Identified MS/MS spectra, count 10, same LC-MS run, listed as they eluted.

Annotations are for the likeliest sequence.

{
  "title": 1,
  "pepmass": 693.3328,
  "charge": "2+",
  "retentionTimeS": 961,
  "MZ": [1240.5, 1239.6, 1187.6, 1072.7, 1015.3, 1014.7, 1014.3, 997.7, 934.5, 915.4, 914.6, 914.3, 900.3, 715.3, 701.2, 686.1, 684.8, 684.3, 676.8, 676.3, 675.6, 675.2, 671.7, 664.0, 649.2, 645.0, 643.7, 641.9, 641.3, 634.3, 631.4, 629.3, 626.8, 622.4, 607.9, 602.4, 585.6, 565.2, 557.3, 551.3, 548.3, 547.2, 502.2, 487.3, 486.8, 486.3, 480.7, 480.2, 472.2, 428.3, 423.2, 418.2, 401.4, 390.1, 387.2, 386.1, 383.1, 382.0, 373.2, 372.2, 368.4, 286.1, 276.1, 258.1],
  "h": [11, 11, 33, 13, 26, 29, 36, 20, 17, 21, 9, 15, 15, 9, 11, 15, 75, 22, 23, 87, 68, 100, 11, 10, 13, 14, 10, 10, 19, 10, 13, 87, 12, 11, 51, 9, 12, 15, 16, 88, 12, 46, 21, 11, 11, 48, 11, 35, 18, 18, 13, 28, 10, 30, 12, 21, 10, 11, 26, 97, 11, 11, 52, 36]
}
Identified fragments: 372.2 [y3 +PQK]; 486.3 [y4 +N]; 557.3 [y5 +A]; 914.3 [y8 +NNE]; 1072.7 [y10 +SA]; 1187.6 [y11 +D]; 401.4 [b4]; 472.2 [b5 +A]; 900.3 [b9]; 1014.3 [b10 +N]; 1239.6 [b12 +PQ]; 286.1 [a3]; 684.8 [parent-H2O++]; 1240.5 [b12 isotope]
Likeliest peptide: VVDSANNEANPQK
Chance of being right: 99%
Runners-up: none
Explained intensity: 24%
Bond coverage: 8 of 12
Measured neutral mass: 1384.651 Da
Residues the ladder does not order: N6-E8, P11-Q12

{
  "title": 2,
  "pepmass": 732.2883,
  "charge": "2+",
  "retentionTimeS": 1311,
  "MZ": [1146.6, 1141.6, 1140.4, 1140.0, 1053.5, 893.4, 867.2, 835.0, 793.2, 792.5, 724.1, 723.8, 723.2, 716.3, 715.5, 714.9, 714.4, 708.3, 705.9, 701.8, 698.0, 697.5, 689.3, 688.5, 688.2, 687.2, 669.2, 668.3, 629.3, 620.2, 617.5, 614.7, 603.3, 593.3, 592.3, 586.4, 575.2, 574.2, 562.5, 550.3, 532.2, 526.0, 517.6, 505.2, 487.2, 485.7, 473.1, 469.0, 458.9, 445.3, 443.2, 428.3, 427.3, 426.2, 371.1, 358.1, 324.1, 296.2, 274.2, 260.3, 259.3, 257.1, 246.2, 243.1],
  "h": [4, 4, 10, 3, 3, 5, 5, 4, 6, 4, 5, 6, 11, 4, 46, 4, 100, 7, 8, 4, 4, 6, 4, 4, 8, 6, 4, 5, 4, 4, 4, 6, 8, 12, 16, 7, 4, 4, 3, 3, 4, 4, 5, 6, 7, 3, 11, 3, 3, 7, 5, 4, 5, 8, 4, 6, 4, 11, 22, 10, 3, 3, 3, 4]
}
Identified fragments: 505.2 [y5]; 592.3 [y6 +S]; 893.4 [y9 +TAE]; 1053.5 [y10 +C[Carbamidomethyl]]; 1140.4 [y11 +S]; 324.1 [b2 +C[Carbamidomethyl]Y]; 487.2 [y5-H2O]; 574.2 [y6-H2O]; 296.2 [a2]; 723.2 [parent-H2O++]; 1141.6 [y11 isotope]
Likeliest peptide: C[Carbamidomethyl]YSC[Carbamidomethyl]TAESGETAK
Chance of being right: 90%
Runners-up: none
Explained intensity: 16%
Bond coverage: 5 of 12
Measured neutral mass: 1462.562 Da
Residues the ladder does not order: C1-Y2, T5-E7, G9-K13

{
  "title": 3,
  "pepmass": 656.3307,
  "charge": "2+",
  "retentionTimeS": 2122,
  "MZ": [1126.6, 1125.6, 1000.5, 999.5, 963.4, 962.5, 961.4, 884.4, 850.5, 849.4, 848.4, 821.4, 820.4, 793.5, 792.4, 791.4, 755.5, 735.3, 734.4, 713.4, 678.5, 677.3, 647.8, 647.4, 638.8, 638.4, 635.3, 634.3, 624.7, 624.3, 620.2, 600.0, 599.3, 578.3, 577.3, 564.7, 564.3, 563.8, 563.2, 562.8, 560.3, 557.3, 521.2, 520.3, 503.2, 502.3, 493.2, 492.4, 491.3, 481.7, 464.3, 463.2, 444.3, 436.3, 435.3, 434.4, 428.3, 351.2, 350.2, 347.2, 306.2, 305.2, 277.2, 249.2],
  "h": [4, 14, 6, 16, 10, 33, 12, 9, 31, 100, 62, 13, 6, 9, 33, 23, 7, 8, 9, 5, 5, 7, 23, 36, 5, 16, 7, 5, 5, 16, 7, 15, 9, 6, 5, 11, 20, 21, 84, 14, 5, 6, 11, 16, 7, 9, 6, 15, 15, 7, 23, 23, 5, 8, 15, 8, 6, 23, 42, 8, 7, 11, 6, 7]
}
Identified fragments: 599.3 [y5]; 755.5 [y7 +GV]; 884.4 [y8 +E]; 999.5 [y9 +D]; 600.0 [y11++ +AK]; 428.3 [b4]; 557.3 [b5 +E]; 713.4 [b7 +GV]; 277.2 [y2-NH3]; 647.4 [parent-H2O++]
Likeliest peptide: IAKDEGVSAM[Oxidation]FK
Chance of being right: 90%
Runners-up: none
Explained intensity: 11%
Bond coverage: 5 of 11
Measured neutral mass: 1310.647 Da
Residues the ladder does not order: A2-K3, G6-V7, S8-K12

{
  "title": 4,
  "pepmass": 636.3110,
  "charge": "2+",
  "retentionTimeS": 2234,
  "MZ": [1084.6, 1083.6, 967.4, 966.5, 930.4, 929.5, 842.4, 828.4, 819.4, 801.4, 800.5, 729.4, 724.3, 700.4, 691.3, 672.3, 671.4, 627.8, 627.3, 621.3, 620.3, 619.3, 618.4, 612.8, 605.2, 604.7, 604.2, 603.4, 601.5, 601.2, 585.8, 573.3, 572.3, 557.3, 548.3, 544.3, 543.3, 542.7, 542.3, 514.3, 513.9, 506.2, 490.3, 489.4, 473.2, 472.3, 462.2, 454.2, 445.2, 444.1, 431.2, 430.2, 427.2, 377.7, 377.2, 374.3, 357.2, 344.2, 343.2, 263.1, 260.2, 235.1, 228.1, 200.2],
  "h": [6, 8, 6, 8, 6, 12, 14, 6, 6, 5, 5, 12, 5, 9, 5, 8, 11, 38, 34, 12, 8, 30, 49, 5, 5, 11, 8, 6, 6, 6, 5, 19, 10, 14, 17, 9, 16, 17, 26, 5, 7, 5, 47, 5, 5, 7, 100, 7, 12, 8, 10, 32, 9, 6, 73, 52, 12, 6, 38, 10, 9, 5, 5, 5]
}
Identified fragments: 430.2 [y4]; 543.3 [y5 +L]; 671.4 [y6 +Q]; 800.5 [y7 +E]; 929.5 [y8 +E]; 513.9 [y9++ +P]; 1083.6 [y10 +G]; 542.3 [y10++]; 585.8 [y11++ +S]; 472.3 [b5]; 601.2 [b6 +E]; 729.4 [b7 +Q]; 842.4 [b8 +L]; 454.2 [b5-H2O]; 444.1 [a5]; 343.2 [y3 or b4]; 627.3 [parent-H2O++]; 431.2 [y4 isotope]; 930.4 [y8 isotope]; 1084.6 [y10 isotope]
Likeliest peptide: TSGPEEQLSPAR
Chance of being right: 99%
Runners-up: none
Explained intensity: 28%
Bond coverage: 8 of 11
Measured neutral mass: 1270.607 Da
Residues the ladder does not order: S9-R12

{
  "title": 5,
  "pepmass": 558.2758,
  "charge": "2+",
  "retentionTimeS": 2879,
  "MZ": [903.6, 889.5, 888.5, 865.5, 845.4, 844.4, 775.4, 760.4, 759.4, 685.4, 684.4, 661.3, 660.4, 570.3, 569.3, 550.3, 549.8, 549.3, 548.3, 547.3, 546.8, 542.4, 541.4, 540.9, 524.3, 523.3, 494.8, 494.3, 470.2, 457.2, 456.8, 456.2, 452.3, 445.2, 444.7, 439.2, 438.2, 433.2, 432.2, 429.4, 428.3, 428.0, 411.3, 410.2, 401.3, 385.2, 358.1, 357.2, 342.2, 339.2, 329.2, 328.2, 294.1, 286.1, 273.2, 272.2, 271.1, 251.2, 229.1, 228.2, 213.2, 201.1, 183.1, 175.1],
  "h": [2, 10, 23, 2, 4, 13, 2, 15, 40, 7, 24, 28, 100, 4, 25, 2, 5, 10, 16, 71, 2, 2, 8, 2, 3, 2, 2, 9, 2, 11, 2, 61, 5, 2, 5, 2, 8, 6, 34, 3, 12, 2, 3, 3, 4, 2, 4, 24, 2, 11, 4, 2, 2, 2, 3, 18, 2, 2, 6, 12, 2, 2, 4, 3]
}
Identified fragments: 175.1 [y1 +R]; 272.2 [y2 +P]; 432.2 [y3 +C[Carbamidomethyl]]; 547.3 [y4 +D]; 660.4 [y5 +I]; 759.4 [y6 +V]; 888.5 [y7 +E]; 444.7 [y7++]; 494.3 [y8++ +V]; 228.2 [b3 +AGV]; 357.2 [b4 +E]; 456.2 [b5 +V]; 569.3 [b6 +I]; 684.4 [b7 +D]; 844.4 [b8 +C[Carbamidomethyl]]; 339.2 [b4-H2O]; 438.2 [b5-H2O]; 329.2 [a4]; 428.3 [a5]; 541.4 [a6]; 358.1 [b4 isotope]; 433.2 [y3 isotope]; 439.2 [b5-H2O isotope]; 548.3 [y4 isotope]; 570.3 [b6 isotope]; 661.3 [y5 isotope]; 685.4 [b7 isotope]; 760.4 [y6 isotope]; 845.4 [b8 isotope]; 889.5 [y7 isotope]
Likeliest peptide: AGVEVIDC[Carbamidomethyl]PR
Chance of being right: 99%
Runners-up: none
Explained intensity: 85%
Bond coverage: 8 of 9
Measured neutral mass: 1114.537 Da
Residues the ladder does not order: A1-G2

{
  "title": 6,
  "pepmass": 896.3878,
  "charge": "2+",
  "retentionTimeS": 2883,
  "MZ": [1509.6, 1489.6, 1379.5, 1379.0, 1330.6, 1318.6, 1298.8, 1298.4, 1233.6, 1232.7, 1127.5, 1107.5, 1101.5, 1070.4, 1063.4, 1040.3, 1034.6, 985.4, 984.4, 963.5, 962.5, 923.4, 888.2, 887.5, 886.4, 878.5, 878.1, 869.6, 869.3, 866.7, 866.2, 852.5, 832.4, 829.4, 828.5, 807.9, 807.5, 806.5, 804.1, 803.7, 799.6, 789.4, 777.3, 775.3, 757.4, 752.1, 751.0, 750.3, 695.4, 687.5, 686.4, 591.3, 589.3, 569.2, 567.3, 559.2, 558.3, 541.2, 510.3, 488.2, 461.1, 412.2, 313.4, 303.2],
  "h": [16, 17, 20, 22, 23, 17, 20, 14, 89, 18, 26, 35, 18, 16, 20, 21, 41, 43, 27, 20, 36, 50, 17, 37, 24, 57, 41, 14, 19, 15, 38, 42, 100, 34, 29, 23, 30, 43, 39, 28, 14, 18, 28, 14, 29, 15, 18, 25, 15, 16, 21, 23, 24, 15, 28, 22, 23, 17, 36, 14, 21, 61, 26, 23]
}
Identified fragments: 510.3 [y4]; 695.4 [y7 +GGA]; 866.2 [y10 +GGG]; 923.4 [y11 +G]; 1070.4 [y12 +F]; 1127.5 [y13 +G]; 1298.8 [y16 +GGG]; 1509.6 [y18 +PN]; 804.1 [y19++ +P]; 832.4 [y20++ +G]; 869.3 [b11]; 1040.3 [b14 +GGG]; 591.3 [b8-NH3]; 887.5 [parent-H2O++]
Likeliest peptide: GAGPPNGGGGFGGGGGGAYGDR
Chance of being right: 99%
Runners-up: none
Explained intensity: 26%
Bond coverage: 11 of 21
Measured neutral mass: 1790.761 Da
Residues the ladder does not order: G1-A2, P5-N6, G16-A18, Y19-R22

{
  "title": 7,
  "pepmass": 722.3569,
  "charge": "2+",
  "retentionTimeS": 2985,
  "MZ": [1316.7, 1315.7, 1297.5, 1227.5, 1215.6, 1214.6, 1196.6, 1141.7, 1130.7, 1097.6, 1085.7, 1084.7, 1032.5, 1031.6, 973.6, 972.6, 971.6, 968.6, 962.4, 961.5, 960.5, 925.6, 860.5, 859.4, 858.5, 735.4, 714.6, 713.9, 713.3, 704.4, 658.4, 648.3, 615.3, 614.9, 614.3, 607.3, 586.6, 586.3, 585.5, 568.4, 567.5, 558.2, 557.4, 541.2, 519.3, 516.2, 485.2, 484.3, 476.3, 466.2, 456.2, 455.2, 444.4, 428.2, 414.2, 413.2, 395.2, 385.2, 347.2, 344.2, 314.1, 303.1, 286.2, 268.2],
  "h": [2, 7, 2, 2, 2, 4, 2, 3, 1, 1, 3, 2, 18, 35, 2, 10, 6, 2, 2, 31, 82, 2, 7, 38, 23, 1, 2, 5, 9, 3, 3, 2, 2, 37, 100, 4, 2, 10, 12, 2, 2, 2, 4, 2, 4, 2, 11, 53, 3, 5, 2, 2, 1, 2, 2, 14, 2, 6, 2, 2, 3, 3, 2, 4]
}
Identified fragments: 347.2 [y3 +VTK]; 476.3 [y4 +E]; 960.5 [y8]; 1031.6 [y9 +A]; 516.2 [y9++]; 1227.5 [y11 +PV]; 614.3 [y11++]; 314.1 [b3 +TDP]; 413.2 [b4 +V]; 484.3 [b5 +A]; 1196.6 [b11]; 1297.5 [b12 +T]; 557.4 [y5-H2O]; 466.2 [b5-H2O]; 385.2 [a4]; 713.3 [parent-H2O++]; 414.2 [b4 isotope]; 485.2 [b5 isotope]; 961.5 [y8 isotope]; 1032.5 [y9 isotope]
Likeliest peptide: TDPVAPQC[Carbamidomethyl]VEVTK
Chance of being right: 99%
Runners-up: none
Explained intensity: 63%
Bond coverage: 8 of 12
Measured neutral mass: 1442.699 Da
Residues the ladder does not order: T1-D2, P6-V9

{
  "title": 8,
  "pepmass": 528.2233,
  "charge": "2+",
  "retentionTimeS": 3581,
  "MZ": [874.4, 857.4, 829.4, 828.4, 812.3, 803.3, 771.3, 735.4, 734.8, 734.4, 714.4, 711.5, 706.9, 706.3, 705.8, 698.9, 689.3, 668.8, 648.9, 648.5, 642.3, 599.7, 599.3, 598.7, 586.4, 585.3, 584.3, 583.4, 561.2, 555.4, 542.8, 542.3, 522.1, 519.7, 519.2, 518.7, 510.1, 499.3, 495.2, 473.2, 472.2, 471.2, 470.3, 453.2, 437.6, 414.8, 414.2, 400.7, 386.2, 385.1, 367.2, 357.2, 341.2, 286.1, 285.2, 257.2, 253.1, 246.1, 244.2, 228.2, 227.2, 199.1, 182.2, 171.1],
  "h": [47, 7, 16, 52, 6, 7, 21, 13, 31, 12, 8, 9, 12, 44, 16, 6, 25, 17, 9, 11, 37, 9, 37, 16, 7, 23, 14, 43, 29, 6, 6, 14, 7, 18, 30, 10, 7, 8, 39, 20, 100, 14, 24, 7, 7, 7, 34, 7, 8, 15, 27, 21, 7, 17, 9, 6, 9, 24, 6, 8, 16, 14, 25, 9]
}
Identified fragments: 182.2 [y1 +Y]; 253.1 [y2 +A]; 367.2 [y4 +GG]; 495.2 [y5 +Q]; 642.3 [y6 +M[Oxidation]]; 771.3 [y7 +E]; 285.2 [b3 +GNI]; 414.2 [b4 +E]; 561.2 [b5 +M[Oxidation]]; 689.3 [b6 +Q]; 803.3 [b8 +GG]; 874.4 [b9 +A]; 857.4 [b9-NH3]; 257.2 [a3]; 519.2 [parent-H2O++]
Likeliest peptide: GNIEM[Oxidation]QGGAY
Chance of being right: 99%
Runners-up: none
Explained intensity: 30%
Bond coverage: 6 of 9
Measured neutral mass: 1054.432 Da
Residues the ladder does not order: G1-I3

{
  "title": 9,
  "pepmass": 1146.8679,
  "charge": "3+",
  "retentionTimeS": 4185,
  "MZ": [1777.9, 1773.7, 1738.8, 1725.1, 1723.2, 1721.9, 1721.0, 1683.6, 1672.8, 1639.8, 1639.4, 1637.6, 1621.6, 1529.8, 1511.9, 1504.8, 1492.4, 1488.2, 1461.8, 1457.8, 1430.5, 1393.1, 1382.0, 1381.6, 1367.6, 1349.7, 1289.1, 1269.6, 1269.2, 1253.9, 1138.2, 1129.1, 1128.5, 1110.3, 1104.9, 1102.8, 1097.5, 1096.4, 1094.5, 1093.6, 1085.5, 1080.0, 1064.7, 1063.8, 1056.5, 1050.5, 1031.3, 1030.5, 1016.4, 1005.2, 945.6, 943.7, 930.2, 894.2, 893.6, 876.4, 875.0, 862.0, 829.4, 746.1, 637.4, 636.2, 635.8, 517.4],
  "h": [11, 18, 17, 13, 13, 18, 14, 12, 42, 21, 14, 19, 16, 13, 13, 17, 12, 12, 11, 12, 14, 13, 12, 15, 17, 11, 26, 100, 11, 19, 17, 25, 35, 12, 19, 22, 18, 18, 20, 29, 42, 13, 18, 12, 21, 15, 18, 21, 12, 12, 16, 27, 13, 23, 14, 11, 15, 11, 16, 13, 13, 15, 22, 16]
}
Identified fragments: 517.4 [y5]; 829.4 [y9]; 943.7 [y11 +GG]; 1030.5 [y12 +S]; 1269.6 [y15 +PAA]; 1511.9 [y19]; 1289.1 [y30++]; 1393.1 [y32++ +HA]; 1457.8 [y33++ +E]; 1056.5 [b11]; 1672.8 [b17]; 1050.5 [b23++]; 1085.5 [b24++ +A]; 1461.8 [b34++]
Likeliest peptide: LLGLAGEHAPPADEDDAPSAGGGAPAASGGPAGSPSDAK
Chance of being right: 90%
Runners-up: none
Explained intensity: 32%
Bond coverage: 12 of 38
Measured neutral mass: 3437.582 Da
Residues the ladder does not order: L1-G6, H8-A9, A12-A17, P18-A20, P25-A27, P31-S34, P35-K39

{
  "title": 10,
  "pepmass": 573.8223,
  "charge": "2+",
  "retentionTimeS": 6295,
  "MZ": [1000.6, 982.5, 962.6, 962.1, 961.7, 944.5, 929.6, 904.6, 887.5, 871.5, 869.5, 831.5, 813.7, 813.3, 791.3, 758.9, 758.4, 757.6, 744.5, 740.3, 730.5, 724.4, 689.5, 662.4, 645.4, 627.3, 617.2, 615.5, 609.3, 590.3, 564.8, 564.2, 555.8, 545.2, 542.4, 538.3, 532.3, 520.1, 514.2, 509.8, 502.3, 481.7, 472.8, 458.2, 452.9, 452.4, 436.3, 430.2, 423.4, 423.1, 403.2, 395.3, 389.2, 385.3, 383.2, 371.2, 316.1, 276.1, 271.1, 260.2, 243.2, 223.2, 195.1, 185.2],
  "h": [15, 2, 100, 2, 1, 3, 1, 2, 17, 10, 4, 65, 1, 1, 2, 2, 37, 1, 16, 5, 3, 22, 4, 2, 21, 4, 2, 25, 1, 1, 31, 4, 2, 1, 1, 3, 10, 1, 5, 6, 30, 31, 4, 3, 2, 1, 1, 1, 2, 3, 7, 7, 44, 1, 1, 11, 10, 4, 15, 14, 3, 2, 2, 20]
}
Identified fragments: 260.2 [y2 +LK]; 389.2 [y3 +E]; 502.3 [y4 +L]; 615.5 [y5 +L]; 744.5 [y6 +E]; 831.5 [y7 +S]; 962.6 [y8 +M]; 481.7 [y8++]; 538.3 [y9++ +L]; 185.2 [b2 +AL]; 316.1 [b3 +M]; 403.2 [b4 +S]; 532.3 [b5 +E]; 645.4 [b6 +L]; 758.4 [b7 +L]; 887.5 [b8 +E]; 1000.6 [b9 +L]; 243.2 [y2-NH3]; 371.2 [y3-H2O]; 944.5 [y8-H2O]; 472.8 [y8-H2O++]; 514.2 [b5-H2O]; 627.3 [b6-H2O]; 740.3 [b7-H2O]; 869.5 [b8-H2O]; 730.5 [a7]; 564.8 [parent-H2O++]
Likeliest peptide: ALMSELLELK
Chance of being right: 99%
Runners-up: none
Explained intensity: 82%
Bond coverage: 9 of 9
Measured neutral mass: 1145.630 Da
Residues the ladder does not order: none

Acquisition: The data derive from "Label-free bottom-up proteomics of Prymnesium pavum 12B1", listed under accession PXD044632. Sample source (organism): Prymnesium parvum. Sample conditions: strain: 12B1; material: lyophilized cell pellet; extract: tryptic peptides (urea/SDS lysate). Cleaved with trypsin. Setup: Orbitrap Fusion, CID. MS2 resolution: low (0.5 m/z tolerance).